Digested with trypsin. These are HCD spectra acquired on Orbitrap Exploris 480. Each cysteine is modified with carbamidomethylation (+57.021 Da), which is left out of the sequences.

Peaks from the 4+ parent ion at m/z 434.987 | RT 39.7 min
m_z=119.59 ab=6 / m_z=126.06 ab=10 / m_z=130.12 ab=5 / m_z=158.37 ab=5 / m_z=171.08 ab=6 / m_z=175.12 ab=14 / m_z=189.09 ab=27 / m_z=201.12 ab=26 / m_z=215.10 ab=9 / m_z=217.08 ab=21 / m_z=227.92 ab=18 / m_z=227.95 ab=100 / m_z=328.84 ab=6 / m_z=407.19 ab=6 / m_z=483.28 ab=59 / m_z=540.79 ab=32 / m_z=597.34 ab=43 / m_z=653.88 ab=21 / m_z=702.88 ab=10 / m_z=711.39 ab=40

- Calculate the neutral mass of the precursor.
  The expression (m/z − 1.00728) × 4 evaluates to 1735.919 Da.

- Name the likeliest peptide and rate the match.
  SEVDLLDIRTEYKR (99%)

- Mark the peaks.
  y1+ = 175.12 | y7++ = 483.28 | y8++ = 540.79 | y9++ = 597.34 | y10++ = 653.88 | y11++ = 711.39 | b2+ = 217.08 | y11-NH3++ = 702.88 | a2+ = 189.09 | int. VD = 215.10

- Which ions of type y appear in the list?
  y1, y7, y8, y9, y10 and y11.

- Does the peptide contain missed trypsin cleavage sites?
  The sequence shows 2: after R9 and K13.